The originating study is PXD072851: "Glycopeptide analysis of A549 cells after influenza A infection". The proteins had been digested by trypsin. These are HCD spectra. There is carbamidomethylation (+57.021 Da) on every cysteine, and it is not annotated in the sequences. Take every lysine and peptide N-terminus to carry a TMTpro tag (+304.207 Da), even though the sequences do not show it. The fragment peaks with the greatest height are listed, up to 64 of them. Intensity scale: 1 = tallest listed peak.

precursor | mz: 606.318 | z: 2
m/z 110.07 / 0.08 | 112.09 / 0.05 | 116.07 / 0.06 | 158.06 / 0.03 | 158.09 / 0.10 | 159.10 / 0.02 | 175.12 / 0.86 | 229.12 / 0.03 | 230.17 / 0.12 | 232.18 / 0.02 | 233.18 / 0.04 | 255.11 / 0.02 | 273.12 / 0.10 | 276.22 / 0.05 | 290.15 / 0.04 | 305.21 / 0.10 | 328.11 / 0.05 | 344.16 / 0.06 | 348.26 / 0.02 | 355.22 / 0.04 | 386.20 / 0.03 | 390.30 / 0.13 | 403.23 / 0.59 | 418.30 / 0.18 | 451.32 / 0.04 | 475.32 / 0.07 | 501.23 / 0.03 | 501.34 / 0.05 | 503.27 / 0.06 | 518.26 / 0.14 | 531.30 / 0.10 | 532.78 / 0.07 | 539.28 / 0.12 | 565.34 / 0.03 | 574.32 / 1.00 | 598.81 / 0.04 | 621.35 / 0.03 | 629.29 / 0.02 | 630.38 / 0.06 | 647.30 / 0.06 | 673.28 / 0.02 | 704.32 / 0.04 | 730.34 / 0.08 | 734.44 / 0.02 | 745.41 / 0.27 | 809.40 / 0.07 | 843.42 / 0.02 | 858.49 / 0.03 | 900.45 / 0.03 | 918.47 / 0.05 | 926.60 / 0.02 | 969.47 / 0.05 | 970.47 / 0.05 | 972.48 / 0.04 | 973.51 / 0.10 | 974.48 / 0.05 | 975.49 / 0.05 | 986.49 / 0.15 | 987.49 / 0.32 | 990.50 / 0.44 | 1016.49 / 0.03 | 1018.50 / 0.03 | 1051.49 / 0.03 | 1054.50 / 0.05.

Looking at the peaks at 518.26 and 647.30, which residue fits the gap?
The match is glutamate (E): gap 129.04, residue mass 129.04.

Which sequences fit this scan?
LM[+15.9949]EDLDR, probability 0.99

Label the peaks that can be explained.
112.09: imm R-NH3; 158.09: y1-NH3; 175.12: y1; 273.12: y2-NH3; 290.15: y2; 305.21: whole tag; 386.20: y3-NH3; 390.30: a1; 403.23: y3; 418.30: b1; 501.23: y4-NH3; 501.34: b2-CH4SO; 518.26: y4; 565.34: b2; 574.32: precursor-CH4SO++; 629.29: y5-H2O; 630.38: b3-CH4SO; 647.30: y5; 730.34: y6-CH4SO; 745.41: b4-CH4SO; 809.40: b4; 858.49: b5-CH4SO; 973.51: b6-CH4SO